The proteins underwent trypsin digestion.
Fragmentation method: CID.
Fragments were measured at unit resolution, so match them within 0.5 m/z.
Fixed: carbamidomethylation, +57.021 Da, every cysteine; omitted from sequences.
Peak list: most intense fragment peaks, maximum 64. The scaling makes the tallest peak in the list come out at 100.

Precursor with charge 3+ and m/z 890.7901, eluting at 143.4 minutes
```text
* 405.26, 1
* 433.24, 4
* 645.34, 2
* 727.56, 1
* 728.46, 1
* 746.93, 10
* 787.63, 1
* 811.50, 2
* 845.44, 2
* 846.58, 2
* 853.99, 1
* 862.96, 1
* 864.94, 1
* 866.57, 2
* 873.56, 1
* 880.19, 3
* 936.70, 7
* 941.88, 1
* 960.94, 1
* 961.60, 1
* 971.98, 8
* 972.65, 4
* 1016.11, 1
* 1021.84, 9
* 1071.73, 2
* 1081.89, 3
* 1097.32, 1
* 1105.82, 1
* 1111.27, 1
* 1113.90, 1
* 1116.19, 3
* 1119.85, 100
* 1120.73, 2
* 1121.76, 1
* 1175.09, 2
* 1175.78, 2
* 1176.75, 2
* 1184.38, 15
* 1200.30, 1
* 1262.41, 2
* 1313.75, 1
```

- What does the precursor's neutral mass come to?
  The m/z less the proton mass (1.00728), all multiplied by 3, is 2669.348 Da.

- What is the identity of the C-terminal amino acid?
  Lysine, symbol K.

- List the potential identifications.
  FGVEPVVAINAFIHDTDAEVEYVK(+8.01) [99%]

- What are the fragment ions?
  y20^2 = 1119.85; y21^2 = 1184.38; y20^3 = 746.93; y18^2 = 1021.84; y17^2 = 971.98; y16^2 = 936.70; b4 = 433.24; y15^2 = 880.19; y21-H2O^2 = 1175.09; y7 = 845.44